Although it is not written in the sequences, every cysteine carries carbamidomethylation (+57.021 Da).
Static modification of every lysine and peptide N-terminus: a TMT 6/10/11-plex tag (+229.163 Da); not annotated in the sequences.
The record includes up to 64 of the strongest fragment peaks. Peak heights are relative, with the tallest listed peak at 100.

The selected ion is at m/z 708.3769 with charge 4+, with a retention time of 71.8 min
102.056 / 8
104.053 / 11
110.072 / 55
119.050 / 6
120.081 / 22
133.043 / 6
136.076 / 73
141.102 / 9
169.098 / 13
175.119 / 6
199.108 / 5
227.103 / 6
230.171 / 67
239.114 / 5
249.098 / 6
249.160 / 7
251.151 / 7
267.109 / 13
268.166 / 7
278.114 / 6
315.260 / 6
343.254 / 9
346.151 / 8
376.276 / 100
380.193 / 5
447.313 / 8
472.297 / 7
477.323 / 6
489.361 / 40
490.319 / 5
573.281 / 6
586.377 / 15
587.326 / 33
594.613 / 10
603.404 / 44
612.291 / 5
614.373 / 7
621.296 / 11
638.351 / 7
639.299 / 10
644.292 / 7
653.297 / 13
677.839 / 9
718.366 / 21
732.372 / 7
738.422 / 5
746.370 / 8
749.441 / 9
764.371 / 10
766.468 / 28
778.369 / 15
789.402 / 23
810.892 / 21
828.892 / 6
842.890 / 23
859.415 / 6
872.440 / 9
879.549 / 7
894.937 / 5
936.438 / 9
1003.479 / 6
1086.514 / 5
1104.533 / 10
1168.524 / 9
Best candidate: IEDMAM(ox)MTHLHEPAVLYNLK (0.95); IEDMAMM(ox)THLHEPAVLYNLK (0.05)
Calculated mass: 2829.4633 Da
Precursor mass error: +5.4 ppm
Observed mass: 2829.478 Da
Stretches of unproven order: M7-T8, L10-H11, A14-V15
Matched peaks for the leading candidate: y1 at 376.276, y2 at 489.361, y3 at 603.404, y4 at 766.468, y5 at 879.549, b1 at 343.254, b2 at 472.297, b3 at 587.326, b4 at 718.366, b5 at 789.402, b6 at 936.438, b8 at 1168.524, b9++ at 653.297, b11++ at 778.369, b12++ at 842.890, b13+++ at 594.613, y3-NH3 at 586.377, y4-NH3 at 749.441, b6-CH4SO at 872.440, b7-CH4SO at 1003.479, b8-CH4SO at 1104.533, b9-H2O++ at 644.292, a1 at 315.260, int(PA-CO) at 141.102, int(PA) at 169.098, int(EP-CO) at 199.108, int(EP) at 227.103, int(TH) at 239.114, int(HE-H2O) at 249.098, int(HL) at 251.151, int(HE) at 267.109, int(PAV) at 268.166, int(YN) at 278.114, int(LHE) at 380.193, imm(E) at 102.056, imm(M) at 104.053, imm(H) at 110.072, imm(Y) at 136.076, intact tag at 230.171

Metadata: The material is from Mus musculus. Sample details: material: skeletal muscle. Proteins were cut into peptides with trypsin. The peptides were measured on Q Exactive HF.